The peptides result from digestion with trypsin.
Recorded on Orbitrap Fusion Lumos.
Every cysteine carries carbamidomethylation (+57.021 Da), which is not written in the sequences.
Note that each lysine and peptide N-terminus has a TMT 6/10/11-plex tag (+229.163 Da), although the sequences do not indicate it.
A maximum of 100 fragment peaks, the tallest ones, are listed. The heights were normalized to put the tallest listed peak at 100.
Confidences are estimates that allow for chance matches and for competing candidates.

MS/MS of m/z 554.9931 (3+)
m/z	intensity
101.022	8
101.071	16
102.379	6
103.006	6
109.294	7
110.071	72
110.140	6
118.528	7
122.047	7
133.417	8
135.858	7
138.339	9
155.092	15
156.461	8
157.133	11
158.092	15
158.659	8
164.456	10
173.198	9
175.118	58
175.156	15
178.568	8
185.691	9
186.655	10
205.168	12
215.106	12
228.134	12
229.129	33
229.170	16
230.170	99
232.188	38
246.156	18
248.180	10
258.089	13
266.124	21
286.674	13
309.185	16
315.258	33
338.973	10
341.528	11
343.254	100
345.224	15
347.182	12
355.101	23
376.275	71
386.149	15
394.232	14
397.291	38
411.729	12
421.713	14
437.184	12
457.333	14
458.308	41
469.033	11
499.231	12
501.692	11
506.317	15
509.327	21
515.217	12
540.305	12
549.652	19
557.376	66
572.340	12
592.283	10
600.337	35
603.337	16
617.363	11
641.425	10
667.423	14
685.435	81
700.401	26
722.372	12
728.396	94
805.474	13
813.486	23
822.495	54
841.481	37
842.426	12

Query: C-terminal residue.
R, arginine.

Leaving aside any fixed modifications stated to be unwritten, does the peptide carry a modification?
None to report.

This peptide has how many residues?
12 amino acid residues.

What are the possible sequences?
1) LPCQLHQVIVAR, firm

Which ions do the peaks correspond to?
101.071 imm(Q), 110.071 imm(H), 158.092 y_1-NH3, 175.118 y_1, 228.134 internal QV, 229.129 y_2-NH3, 230.170 whole tag, 246.156 y_2, 258.089 internal PC, 266.124 internal HQ, 315.258 a_1, 343.254 b_1, 345.224 y_3, 386.149 internal PCQ, 458.308 y_4, 499.231 internal PCQL, 557.376 y_5, 572.340 a_3, 600.337 b_3, 603.337 b_8^2+, 685.435 y_6, 700.401 b_10-H2O^2+, 728.396 b_4, 805.474 y_7-NH3, 813.486 a_5, 822.495 y_7, 841.481 b_5

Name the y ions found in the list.
y1, y2, y3, y4, y5, y6 and y7.

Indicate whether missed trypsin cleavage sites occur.
No site was missed.

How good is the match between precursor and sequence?
The deviation from the calculated m/z of 554.9940 is -1.7 ppm.

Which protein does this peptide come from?
Calpain-2 catalytic subunit (Capn2, O08529), residues 638 to 649.